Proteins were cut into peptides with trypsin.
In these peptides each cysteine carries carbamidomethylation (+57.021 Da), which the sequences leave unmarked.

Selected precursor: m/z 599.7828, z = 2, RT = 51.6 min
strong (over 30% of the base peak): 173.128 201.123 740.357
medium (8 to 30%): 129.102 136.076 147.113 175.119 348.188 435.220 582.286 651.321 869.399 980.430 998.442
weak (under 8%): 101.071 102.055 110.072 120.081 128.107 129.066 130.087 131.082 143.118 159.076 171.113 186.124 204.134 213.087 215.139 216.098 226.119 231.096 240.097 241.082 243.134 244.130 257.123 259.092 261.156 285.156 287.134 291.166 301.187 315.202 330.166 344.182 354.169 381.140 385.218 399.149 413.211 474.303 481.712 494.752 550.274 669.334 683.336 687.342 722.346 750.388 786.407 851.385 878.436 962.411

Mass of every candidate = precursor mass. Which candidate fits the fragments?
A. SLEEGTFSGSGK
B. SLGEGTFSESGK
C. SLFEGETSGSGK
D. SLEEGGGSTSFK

Chosen: A (SLEEGTFSGSGK).

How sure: confident
Assignments: a2 = 173.128 | b2 = 201.123 | y8 = 740.357 | y10 = 998.442 | y1-H2O = 129.102 | y9 = 869.399 | y5 = 435.220 | y6 = 582.286 | y4 = 348.188 | y10-H2O = 980.430 | y1 = 147.113 | b8 = 851.385 | b3 = 330.166 | y7 = 683.336 | imm. E = 102.055 | y3 = 291.166 | EE-H2O internal = 241.082 | EE internal = 259.092 | y1-NH3 = 130.087 | y8-H2O = 722.346 | y2 = 204.134 | imm. F = 120.081 | EE-CO internal = 231.096 | LE internal = 243.134 | y2-H2O = 186.124 | LE-CO internal = 215.139 | GT-CO internal = 131.082 | GT internal = 159.076